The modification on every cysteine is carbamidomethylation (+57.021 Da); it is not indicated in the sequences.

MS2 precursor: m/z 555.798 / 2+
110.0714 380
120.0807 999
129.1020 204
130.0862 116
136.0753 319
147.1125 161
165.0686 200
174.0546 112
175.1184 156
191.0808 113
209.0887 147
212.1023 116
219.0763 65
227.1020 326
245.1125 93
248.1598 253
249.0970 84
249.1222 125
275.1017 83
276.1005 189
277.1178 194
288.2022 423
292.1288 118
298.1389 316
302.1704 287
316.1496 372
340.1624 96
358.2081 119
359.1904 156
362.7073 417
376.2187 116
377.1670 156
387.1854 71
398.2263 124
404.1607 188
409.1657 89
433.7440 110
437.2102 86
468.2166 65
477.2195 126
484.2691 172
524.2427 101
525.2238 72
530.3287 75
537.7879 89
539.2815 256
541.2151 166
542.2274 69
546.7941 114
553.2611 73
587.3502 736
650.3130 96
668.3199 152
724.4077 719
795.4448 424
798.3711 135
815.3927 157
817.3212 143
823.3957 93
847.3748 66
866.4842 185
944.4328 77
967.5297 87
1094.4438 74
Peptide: [+42.0106]-TTAAHGLELR (99%)
Modifications: acetylation on the N-terminus; Calculated mass: 1109.5829 Da; Share of listed intensity explained: 47%; From protein: Asparagine synthetase [glutamine-hydrolyzing] (ASNS, P08243); Organism: Homo sapiens; Measured neutral mass: 1109.581 Da; Order not fixed by the main ion series: L7-E8
Marked peaks: 110.07 Imm-H | 175.12 y1 | 227.10 b2-H2O | 245.11 b2 | 288.20 y2 | 298.14 b3-H2O | 316.15 b3 | 359.19 a4 | 362.71 y6(2+) | 387.19 b4 | 398.23 y7(2+) | 433.74 y8(2+) | 437.21 int HGLE | 484.27 y9(2+) | 524.24 b5 | 530.33 y4 | 546.79 precursor-H2O(2+) | 587.35 y5 | 724.41 y6 | 795.44 y7 | 823.40 b8 | 866.48 y8 | 967.53 y9

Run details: Taxon: Homo sapiens. Proteins were cut into peptides with trypsin. MS2 fragmentation method: HCD.